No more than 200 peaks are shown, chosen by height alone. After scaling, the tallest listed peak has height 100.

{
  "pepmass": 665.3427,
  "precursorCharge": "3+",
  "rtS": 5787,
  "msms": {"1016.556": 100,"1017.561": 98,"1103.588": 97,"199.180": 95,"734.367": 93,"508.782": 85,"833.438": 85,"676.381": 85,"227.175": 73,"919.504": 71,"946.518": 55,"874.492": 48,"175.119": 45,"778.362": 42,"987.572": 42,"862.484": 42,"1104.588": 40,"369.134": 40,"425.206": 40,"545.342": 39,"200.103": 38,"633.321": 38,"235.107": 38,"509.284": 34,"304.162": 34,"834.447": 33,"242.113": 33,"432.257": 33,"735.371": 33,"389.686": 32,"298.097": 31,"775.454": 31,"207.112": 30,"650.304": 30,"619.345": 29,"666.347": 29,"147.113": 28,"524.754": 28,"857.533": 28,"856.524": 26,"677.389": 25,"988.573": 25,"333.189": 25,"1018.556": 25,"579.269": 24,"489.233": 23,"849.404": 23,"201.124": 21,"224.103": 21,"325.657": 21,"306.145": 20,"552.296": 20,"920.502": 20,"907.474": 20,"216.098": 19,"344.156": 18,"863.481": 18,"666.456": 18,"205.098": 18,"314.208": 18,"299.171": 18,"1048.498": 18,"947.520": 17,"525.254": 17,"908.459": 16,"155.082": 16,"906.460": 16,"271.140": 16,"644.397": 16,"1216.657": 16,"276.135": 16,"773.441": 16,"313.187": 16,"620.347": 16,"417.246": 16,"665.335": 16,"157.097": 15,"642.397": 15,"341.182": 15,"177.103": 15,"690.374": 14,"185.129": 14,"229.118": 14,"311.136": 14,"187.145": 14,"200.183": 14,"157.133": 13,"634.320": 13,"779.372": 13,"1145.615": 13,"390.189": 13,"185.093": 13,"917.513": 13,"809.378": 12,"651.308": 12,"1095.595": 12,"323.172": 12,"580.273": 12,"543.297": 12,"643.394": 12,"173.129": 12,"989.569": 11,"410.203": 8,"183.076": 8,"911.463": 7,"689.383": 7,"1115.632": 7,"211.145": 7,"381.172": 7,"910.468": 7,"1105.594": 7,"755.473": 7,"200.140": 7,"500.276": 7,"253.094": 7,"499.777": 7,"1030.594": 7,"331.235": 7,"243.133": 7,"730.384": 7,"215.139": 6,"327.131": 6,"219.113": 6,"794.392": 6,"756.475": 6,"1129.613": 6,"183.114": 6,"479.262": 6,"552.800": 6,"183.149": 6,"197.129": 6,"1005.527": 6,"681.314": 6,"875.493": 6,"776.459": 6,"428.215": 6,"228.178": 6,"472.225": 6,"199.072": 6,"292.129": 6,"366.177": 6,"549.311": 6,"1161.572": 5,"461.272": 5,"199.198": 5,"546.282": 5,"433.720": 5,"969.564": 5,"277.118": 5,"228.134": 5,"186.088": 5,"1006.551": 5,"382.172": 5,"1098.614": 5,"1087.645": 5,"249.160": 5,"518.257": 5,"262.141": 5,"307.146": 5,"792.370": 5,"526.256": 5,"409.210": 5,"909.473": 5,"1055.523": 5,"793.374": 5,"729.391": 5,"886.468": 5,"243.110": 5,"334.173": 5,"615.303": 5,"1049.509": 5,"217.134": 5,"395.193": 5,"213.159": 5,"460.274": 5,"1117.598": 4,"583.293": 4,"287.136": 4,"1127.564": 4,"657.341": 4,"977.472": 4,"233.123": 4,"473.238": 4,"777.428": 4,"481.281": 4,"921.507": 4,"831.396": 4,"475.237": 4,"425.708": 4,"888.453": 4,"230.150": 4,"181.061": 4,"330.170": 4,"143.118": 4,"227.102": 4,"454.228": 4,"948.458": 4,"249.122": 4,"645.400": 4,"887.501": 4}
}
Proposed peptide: C(+57.02)HAPLAQAQALVTSELER
Reliability: almost certain, 99%
Lower-ranked matches: n/a
Modified residues: carbamidomethylation on C1
Molecular formula: C84H140N26O28S
Theoretical neutral mass: 1993.0051 Da
Intensity explained: 28%
Backbone bonds with an ion: 15 of 17
Protein's organism: Mus musculus
Order not fixed by the main ion series: C1-H2, P4-L5
Interpreted peaks:
| m/z | ion |
|---|---|
| 175.119 | y(1) |
| 271.140 | internal-AQA |
| 287.136 | y(2)-NH3 |
| 298.097 | b(2) |
| 304.162 | y(2) |
| 313.187 | internal-LAQ |
| 325.657 | b(6)++ |
| 369.134 | b(3) |
| 381.172 | b(7)-NH3++ |
| 389.686 | b(7)++ |
| 390.189 | b(7)++ isotope |
| 417.246 | y(3) |
| 425.206 | b(8)++ |
| 425.708 | b(8)++ isotope |
| 489.233 | b(9)++ |
| 500.276 | y(9)-H2O++ |
| 524.754 | b(10)++ |
| 525.254 | b(10)++ isotope |
| 546.282 | y(4) |
| 579.269 | b(5) |
| 580.273 | b(5) isotope |
| 615.303 | y(5)-H2O |
| 633.321 | y(5) |
| 634.320 | y(5) isotope |
| 650.304 | b(6) |
| 651.308 | b(6) isotope |
| 734.367 | y(6) |
| 735.371 | y(6) isotope |
| 778.362 | b(7) |
| 779.372 | b(7) isotope |
| 831.396 | b(8)-H2O |
| 833.438 | y(7) |
| 834.447 | y(7) isotope |
| 849.404 | b(8) |
| 946.518 | y(8) |
| 947.520 | y(8) isotope |
| 977.472 | b(9) |
| 1048.498 | b(10) |
| 1049.509 | b(10) isotope |
| 1145.615 | y(10) |
| 1161.572 | b(11) |
| 1216.657 | y(11) |
Probably mixed in: LLSPGSVMLVSAR (2+, m/z 665.38): b(2) 227.175, b(3) 314.208, y(3) 333.189, y(4) 432.257, y(5) 545.342, y(6) 676.381, y(7) 775.454, y(8) 862.484, y(9) 919.504, y(10) 1016.556, y(11) 1103.588

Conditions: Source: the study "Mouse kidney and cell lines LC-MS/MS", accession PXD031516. The sample material stems from Mus musculus. Conditions of this sample: genotype: wild type. Proteins were cut into peptides with trypsin. Fragmented by HCD.